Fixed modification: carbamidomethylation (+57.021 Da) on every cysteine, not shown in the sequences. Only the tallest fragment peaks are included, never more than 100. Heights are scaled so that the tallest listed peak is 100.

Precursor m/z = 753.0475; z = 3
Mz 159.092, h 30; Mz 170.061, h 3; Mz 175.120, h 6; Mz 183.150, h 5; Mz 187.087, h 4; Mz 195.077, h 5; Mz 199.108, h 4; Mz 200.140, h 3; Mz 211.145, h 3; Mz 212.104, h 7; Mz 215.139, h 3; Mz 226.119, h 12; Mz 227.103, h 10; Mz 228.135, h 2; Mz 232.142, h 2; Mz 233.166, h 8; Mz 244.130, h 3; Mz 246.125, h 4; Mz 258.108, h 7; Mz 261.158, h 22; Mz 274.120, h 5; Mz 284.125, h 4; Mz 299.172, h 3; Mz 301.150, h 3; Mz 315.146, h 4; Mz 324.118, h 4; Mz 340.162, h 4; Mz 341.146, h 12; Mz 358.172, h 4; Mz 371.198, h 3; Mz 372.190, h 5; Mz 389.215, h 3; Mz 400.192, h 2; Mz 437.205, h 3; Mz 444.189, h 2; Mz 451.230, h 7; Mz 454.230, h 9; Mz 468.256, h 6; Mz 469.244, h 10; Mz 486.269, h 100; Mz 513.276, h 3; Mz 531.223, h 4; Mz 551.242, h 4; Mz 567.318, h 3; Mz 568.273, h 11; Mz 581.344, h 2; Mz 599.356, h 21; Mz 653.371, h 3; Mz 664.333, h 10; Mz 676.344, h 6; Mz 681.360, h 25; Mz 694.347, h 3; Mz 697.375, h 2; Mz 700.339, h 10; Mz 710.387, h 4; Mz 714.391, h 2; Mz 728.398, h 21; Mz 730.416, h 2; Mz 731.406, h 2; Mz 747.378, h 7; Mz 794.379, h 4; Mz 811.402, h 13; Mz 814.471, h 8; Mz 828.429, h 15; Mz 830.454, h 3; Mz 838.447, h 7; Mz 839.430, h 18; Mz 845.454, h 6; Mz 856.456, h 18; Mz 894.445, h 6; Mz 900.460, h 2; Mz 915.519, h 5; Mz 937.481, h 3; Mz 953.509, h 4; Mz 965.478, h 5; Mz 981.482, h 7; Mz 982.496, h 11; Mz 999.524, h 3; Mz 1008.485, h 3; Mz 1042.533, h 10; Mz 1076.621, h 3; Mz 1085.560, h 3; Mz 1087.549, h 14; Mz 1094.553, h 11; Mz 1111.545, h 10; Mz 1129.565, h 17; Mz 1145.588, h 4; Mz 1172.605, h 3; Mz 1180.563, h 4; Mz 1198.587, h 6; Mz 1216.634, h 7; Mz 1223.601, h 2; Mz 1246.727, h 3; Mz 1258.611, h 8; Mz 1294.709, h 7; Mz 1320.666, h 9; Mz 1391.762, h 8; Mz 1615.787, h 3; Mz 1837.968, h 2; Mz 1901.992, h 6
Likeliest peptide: NPELNLFK(+43.01)ESWQELPQNK
Confidence in the match: 90%
Modifications: carbamylation on K8; Molecular formula: C101H153N27O32; Bonds covered: 15 of 17; Neutral mass: 2256.121 Da; Stretches of unproven order: N1-P2, N17-K18
Annotated peaks: 159.092 imm. W, 183.150 int. LP-CO, 195.077 b2-NH3, 199.108 int. PE-CO, 200.140 int. LN-CO, 211.145 int. LP, 212.104 b2, 226.119 int. PQ, 227.103 int. PE, 228.135 int. LN, 244.130 y2-NH3, 246.125 int. SW-CO, 258.108 int. QE, 261.158 y2, 274.120 int. SW, 301.150 int. K(+43.01)E, 315.146 int. WQ, 324.118 b3-NH3, 340.162 int. PQN, 341.146 b3, 372.190 y3-NH3, 389.215 y3, 437.205 b4-NH3, 444.189 int. WQE, 454.230 b4, 468.256 y4-H2O, 469.244 y4-NH3, 486.269 y4, 531.223 int. ESWQ, 551.242 b5-NH3, 567.318 int. PELNL, 568.273 b5, 599.356 y5, 664.333 b6-NH3, 681.360 b6, 710.387 y6-H2O, 728.398 y6, 747.378 parent-NH3^3+, 811.402 b7-NH3, 828.429 b7, 838.447 y7-H2O, 839.430 y7-NH3, 856.456 y7, 982.496 b8-NH3, 999.524 b8, 1042.533 y8, 1111.545 b9-NH3, 1129.565 y9, 1198.587 b10-NH3, 1258.611 y10

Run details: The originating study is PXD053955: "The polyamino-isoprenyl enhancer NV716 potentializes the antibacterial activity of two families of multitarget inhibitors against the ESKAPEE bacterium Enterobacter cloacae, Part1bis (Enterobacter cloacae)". Organism of origin: Enterobacter cloacae. Digestion enzyme: trypsin. Source instrument: Q Exactive Plus. Multiply charged fragments may be listed at their singly charged m/z, since the data were charge-deconvoluted.